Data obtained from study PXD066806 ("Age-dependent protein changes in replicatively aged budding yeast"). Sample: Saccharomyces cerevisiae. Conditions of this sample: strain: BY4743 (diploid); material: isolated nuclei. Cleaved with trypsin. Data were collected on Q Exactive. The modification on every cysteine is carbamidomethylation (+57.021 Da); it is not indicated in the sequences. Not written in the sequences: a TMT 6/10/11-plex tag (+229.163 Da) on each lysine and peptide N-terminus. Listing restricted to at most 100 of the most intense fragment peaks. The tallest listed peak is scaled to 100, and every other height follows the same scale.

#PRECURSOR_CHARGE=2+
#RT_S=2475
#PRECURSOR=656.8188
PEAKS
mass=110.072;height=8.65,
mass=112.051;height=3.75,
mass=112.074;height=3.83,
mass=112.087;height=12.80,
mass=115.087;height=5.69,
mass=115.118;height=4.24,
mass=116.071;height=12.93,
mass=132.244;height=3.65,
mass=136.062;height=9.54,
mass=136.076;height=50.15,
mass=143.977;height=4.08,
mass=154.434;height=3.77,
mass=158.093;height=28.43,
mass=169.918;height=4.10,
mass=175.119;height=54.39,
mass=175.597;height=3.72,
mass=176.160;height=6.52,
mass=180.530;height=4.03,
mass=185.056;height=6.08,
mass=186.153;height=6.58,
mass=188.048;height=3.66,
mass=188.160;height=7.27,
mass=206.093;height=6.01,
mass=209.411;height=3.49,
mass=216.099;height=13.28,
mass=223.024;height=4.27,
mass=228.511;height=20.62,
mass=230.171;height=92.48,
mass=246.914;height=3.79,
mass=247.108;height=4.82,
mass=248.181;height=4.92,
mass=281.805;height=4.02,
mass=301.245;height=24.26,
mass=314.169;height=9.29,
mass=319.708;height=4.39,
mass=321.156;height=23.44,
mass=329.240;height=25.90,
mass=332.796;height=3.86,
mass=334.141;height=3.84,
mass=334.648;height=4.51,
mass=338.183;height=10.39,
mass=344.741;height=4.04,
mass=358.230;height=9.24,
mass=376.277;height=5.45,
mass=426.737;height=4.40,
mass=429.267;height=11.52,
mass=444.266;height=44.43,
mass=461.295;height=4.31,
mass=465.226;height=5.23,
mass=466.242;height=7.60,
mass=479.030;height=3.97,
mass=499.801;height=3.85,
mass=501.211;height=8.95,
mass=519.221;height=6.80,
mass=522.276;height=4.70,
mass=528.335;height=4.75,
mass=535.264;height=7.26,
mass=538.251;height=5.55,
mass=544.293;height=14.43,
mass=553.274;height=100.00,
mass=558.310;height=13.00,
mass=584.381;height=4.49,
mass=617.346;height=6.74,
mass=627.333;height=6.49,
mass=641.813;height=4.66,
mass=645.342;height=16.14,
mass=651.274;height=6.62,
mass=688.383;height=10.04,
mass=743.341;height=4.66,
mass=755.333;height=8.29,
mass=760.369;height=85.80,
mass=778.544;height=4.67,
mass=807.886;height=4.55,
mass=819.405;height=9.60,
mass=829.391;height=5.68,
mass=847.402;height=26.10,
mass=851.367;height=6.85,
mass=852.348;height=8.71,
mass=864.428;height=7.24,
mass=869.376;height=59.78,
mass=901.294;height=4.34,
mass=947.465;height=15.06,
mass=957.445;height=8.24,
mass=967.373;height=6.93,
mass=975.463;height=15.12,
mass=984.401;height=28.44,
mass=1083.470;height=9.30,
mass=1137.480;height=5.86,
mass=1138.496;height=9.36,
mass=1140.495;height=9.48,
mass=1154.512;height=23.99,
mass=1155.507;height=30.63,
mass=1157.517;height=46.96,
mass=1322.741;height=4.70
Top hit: VDNSDSQYR, probability 0.99
PTMs: only the fixed ones; Calculated mass: 1311.6258 Da; Precursor error: -2.1 ppm; Matched intensity: 65%; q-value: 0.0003; Organism: Saccharomyces cerevisiae; Precursor neutral mass: 1311.623 Da; Order not shown by the fragments: none
Peak identities: {"R-NH3 immonium": 112.087, "Y immonium": 136.076, "y1-NH3": 158.093, "y1": 175.119, "internal-SQ": 216.099, "intact tag": 230.171, "a1": 301.245, "y2-NH3": 321.156, "b1": 329.240, "y2": 338.183, "b2": 444.266, "y3": 466.242, "y4-H2O": 535.264, "y4": 553.274, "b3": 558.310, "a4": 617.346, "b4-H2O": 627.333, "b4": 645.342, "y5-NH3": 651.274, "b5-NH3": 743.341, "y6": 755.333, "b5": 760.369, "a6": 819.405, "b6-H2O": 829.391, "b6": 847.402, "y7-H2O": 851.367, "y7-NH3": 852.348, "y7": 869.376, "a7": 947.465, "b7-H2O": 957.445, "y8-NH3": 967.373, "b7": 975.463, "y8": 984.401}